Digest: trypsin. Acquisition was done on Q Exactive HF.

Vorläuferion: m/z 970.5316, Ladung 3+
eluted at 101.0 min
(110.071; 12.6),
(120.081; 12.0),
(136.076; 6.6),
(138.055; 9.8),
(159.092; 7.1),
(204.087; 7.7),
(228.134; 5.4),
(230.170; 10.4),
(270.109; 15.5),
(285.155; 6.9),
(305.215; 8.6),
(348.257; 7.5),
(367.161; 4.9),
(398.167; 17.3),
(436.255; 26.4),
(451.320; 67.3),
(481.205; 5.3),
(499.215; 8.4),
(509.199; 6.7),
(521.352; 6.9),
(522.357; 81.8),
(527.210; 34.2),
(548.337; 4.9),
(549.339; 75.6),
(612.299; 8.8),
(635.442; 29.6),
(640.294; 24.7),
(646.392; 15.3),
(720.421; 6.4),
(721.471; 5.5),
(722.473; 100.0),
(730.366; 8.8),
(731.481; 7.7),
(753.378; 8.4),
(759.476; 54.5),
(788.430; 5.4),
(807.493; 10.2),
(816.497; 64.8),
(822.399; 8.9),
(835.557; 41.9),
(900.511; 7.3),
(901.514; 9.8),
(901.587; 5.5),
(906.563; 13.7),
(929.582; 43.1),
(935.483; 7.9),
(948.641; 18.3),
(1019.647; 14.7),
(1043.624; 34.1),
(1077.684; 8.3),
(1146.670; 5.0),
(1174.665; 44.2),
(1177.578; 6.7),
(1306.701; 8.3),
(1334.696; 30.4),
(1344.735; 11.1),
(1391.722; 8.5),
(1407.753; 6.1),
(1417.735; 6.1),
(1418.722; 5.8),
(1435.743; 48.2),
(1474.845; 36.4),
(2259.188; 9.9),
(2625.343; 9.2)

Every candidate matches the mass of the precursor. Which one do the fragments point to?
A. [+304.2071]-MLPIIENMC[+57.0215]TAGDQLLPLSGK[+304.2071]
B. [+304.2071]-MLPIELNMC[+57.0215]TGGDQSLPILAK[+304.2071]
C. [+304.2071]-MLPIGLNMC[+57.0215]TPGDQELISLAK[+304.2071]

C, that is, [+304.2071]-MLPIGLNMC[+57.0215]TPGDQELISLAK[+304.2071].

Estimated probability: 99%
Identified fragments: y1+ at 451.32, y2+ at 522.36, y3+ at 635.44, y4+ at 722.47, y5+ at 835.56, y6+ at 948.64, y7+ at 1077.68, y11+ at 1474.85, b1+ at 436.26, b2+ at 549.34, b3+ at 646.39, b4+ at 759.48, b5+ at 816.50, b6+ at 929.58, b7+ at 1043.62, b8+ at 1174.67, b9+ at 1334.70, b10+ at 1435.74, b10-H2O+ at 1417.74, b10-NH3+ at 1418.72, a4+ at 731.48, a6+ at 901.59, a8+ at 1146.67, a9+ at 1306.70, a10+ at 1407.75, internal LN at 228.13, internal PGD at 270.11, internal GLN at 285.16, internal PGDQ at 398.17, internal PGDQE at 527.21, internal PGDQEL at 640.29, intact tag at 305.22